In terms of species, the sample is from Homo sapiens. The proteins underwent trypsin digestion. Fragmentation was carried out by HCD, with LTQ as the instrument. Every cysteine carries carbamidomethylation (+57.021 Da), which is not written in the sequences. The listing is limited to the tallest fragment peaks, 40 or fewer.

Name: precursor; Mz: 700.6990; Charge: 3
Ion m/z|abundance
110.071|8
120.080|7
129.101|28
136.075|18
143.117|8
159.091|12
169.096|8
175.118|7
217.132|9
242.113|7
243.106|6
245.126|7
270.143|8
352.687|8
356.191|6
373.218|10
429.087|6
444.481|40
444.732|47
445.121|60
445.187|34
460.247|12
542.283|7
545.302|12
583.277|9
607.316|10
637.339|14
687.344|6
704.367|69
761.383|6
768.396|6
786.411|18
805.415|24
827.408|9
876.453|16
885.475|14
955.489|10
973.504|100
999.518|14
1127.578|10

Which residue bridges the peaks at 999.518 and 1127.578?
The separation is 128.060, consistent with glutamine (Q) at residue mass 128.059.

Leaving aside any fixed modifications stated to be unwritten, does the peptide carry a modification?
None to report.

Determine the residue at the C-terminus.
R = arginine.

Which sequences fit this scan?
{"TAKPFPGSVNQPATPFSPTR": "99%"}

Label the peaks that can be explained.
  120.080 imm F
  169.096 PA internal
  175.118 y1
  217.132 PF-CO internal
  242.113 PGS internal
  243.106 NQ internal
  245.126 PF internal
  270.143 PAT internal
  352.687 y6(2+)
  356.191 y3-NH3
  373.218 y3
  460.247 y4
  542.283 y10-H2O(2+)
  545.302 b5
  583.277 PGSVNQ internal
  607.316 y5
  687.344 y6-NH3
  704.367 y6
  768.396 b8-H2O
  786.411 b8
  805.415 y7
  876.453 y8
  885.475 b9
  955.489 y9-H2O
  973.504 y9
  999.518 b10
  1127.578 b11

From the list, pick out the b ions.
b5, b8, b9, b10 and b11.

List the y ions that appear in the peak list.
y1, y3, y4, y5, y6, y7, y8 and y9.